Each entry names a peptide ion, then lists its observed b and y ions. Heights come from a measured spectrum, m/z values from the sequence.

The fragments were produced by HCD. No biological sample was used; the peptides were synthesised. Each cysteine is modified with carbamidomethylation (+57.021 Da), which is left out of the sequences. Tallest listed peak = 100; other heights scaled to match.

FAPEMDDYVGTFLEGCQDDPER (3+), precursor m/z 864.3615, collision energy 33
175.119 / 32% <y1>
219.113 / 9% <b2>
304.162 / 3% <y2>
316.138 / 7% <y5^2>
401.214 / 100% <y3>
460.182 / 4% <y7^2>
516.241 / 16% <y4>
631.268 / 13% <y5>
759.327 / 16% <y6>
806.303 / 3% <b7>
919.357 / 18% <y7>
969.366 / 11% <b8>
976.379 / 76% <y8>
1068.434 / 5% <b9>
1105.422 / 49% <y9>
1138.460 / 3% <y19^2>
1218.505 / 20% <y10>
1365.574 / 9% <y11>
1523.643 / 4% <y13>

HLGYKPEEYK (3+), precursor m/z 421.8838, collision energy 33
147.113 / 48% <y1>
251.150 / 100% <b2>
308.172 / 29% <b3>
310.176 / 50% <y2>
333.161 / 28% <y5^2>
348.695 / 4% <b6^2>
439.219 / 21% <y3>
471.235 / 24% <b4>
507.251 / 5% <y8^2>
563.793 / 4% <y9^2>
568.261 / 21% <y4>
599.330 / 9% <b5>
665.314 / 69% <y5>
793.409 / 8% <y6>
1013.494 / 5% <y8>

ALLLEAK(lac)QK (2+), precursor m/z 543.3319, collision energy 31
147.113 / 26% <y1>
185.128 / 100% <b2>
275.171 / 14% <y2>
298.213 / 41% <b3>
338.187 / 1% <y5^2>
394.729 / 3% <y6^2>
451.271 / 4% <y7^2>
475.287 / 19% <y3>
540.339 / 1% <b5>
546.325 / 37% <y4>
611.376 / 1% <b6>
675.367 / 79% <y5>
788.451 / 72% <y6>
901.535 / 56% <y7>
1014.619 / 1% <y8>

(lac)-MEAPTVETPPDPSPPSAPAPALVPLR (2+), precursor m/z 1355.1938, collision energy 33
175.119 / 27% <y1>
385.256 / 23% <y3>
643.385 / 13% <y13^2>
765.498 / 17% <y7>
889.994 / 100% <y18^2>
933.588 / 19% <y9>
1285.763 / 29% <y13>
1469.848 / 83% <y15>
1778.980 / 32% <y18>

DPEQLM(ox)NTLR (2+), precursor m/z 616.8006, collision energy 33
175.119 / 95% <y1>
213.087 / 77% <b2>
288.203 / 28% <y2>
325.668 / 4% <y5^2>
342.130 / 65% <b3>
382.210 / 4% <y6^2>
389.251 / 18% <y3>
470.188 / 42% <b4>
503.294 / 98% <y4>
559.287 / 40% <y9^2>
583.272 / 18% <b5>
650.329 / 92% <y5>
730.308 / 7% <b6>
763.413 / 100% <y6>
891.472 / 97% <y7>
1020.514 / 52% <y8>

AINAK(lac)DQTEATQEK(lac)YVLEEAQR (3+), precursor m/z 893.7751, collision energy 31
175.119 / 47% <y1>
185.128 / 11% <b2>
299.171 / 21% <b3>
303.178 / 12% <y2>
374.215 / 36% <y3>
422.730 / 4% <y7^2>
457.733 / 1% <b8^2>
503.257 / 53% <y4>
504.261 / 12% <y8^2>
522.254 / 1% <b9^2>
557.772 / 2% <b10^2>
570.325 / 23% <b5>
608.296 / 3% <b11^2>
632.300 / 62% <y5>
668.841 / 1% <y10^2>
685.352 / 9% <b6>
736.847 / 4% <b13^2>
745.384 / 100% <y6>
783.394 / 1% <y12^2>
813.410 / 7% <b7>
836.905 / 3% <b14^2>
844.452 / 53% <y7>
914.458 / 5% <b8>
918.437 / 2% <b15^2>
933.958 / 2% <y15^2>
967.971 / 1% <b16^2>
1007.516 / 79% <y8>
1043.500 / 7% <b9>
1114.537 / 9% <b10>
1155.558 / 1% <y18^2>
1207.632 / 39% <y9>
1215.585 / 8% <b11>
1336.674 / 24% <y10>
1343.644 / 5% <b12>
1464.733 / 2% <y11>
1565.781 / 1% <y12>
1636.818 / 1% <y13>
1672.802 / 1% <b14>

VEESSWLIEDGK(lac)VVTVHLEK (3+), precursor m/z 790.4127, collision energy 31
147.113 / 19% <y1>
229.118 / 100% <b2>
276.155 / 12% <y2>
313.187 / 1% <y5^2>
358.161 / 20% <b3>
363.711 / 4% <y6^2>
389.239 / 12% <y3>
413.245 / 11% <y7^2>
445.193 / 13% <b4>
462.779 / 1% <y8^2>
526.298 / 34% <y4>
532.225 / 1% <b5>
562.837 / 5% <y9^2>
625.367 / 7% <y5>
713.383 / 8% <y12^2>
718.304 / 6% <b6>
723.343 / 1% <b12^2>
726.414 / 48% <y6>
769.925 / 8% <y13^2>
772.878 / 1% <b13^2>
822.412 / 1% <b14^2>
825.483 / 55% <y7>
831.388 / 9% <b7>
919.507 / 5% <y15^2>
924.551 / 41% <y8>
963.023 / 3% <y16^2>
990.999 / 3% <b17^2>
1006.539 / 4% <y17^2>
1047.541 / 1% <b18^2>
1071.060 / 2% <y18^2>
1124.667 / 9% <y9>
1181.689 / 22% <y10>
1188.542 / 1% <b10>
1245.563 / 1% <b11>
1296.716 / 21% <y11>
1425.758 / 30% <y12>
1538.842 / 12% <y13>
1544.748 / 4% <b13>
1651.927 / 6% <y14>
1925.038 / 1% <y16>

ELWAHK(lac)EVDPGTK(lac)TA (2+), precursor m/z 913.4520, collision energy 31
191.103 / 30% <y2>
243.134 / 5% <b2>
391.219 / 33% <y3>
429.213 / 7% <b3>
483.738 / 1% <b7^2>
492.266 / 4% <y4>
500.250 / 5% <b4>
549.288 / 1% <y5>
590.785 / 1% <b9^2>
595.301 / 2% <y10^2>
637.309 / 25% <b5>
639.312 / 1% <b10^2>
646.341 / 71% <y6>
667.822 / 2% <b11^2>
718.346 / 1% <b12^2>
761.368 / 10% <y7>
792.389 / 2% <y13^2>
818.404 / 3% <b13^2>
837.425 / 33% <b6>
860.436 / 1% <y8>
868.928 / 2% <b14^2>
966.468 / 34% <b7>
989.479 / 2% <y9>
1065.536 / 37% <b8>
1180.563 / 100% <b9>
1189.595 / 1% <y10>
1277.616 / 4% <b10>
1326.654 / 1% <y11>
1334.638 / 8% <b11>
1435.685 / 16% <b12>
1583.770 / 1% <y13>
1635.801 / 1% <b13>

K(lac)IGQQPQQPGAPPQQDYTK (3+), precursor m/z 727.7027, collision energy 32
147.113 / 10% <y1>
248.160 / 4% <y2>
314.207 / 19% <b2>
362.703 / 6% <b6^2>
411.224 / 8% <y3>
426.732 / 5% <b7^2>
440.214 / 12% <y7^2>
488.740 / 68% <y8^2>
490.762 / 5% <b8^2>
499.287 / 15% <b4>
524.259 / 2% <y9^2>
526.251 / 3% <y4>
567.799 / 2% <b10^2>
601.296 / 23% <y11^2>
627.346 / 76% <b5>
654.309 / 5% <y5>
665.325 / 1% <y12^2>
700.370 / 1% <b13^2>
724.399 / 2% <b6>
764.399 / 7% <b14^2>
777.881 / 2% <y14^2>
782.368 / 2% <y6>
852.457 / 8% <b7>
879.421 / 32% <y7>
976.473 / 100% <y8>
980.516 / 18% <b8>
1047.510 / 4% <y9>
1104.532 / 7% <y10>
1134.590 / 1% <b10>
1201.585 / 66% <y11>
1205.627 / 5% <b11>

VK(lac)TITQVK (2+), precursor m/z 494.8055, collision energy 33
147.113 / 17% <y1>
246.181 / 14% <y2>
300.192 / 30% <b2>
374.240 / 7% <y3>
401.239 / 10% <b3>
445.271 / 12% <y7^2>
475.287 / 30% <y4>
514.324 / 2% <b4>
588.372 / 22% <y5>
689.419 / 100% <y6>
743.430 / 2% <b6>
889.535 / 28% <y7>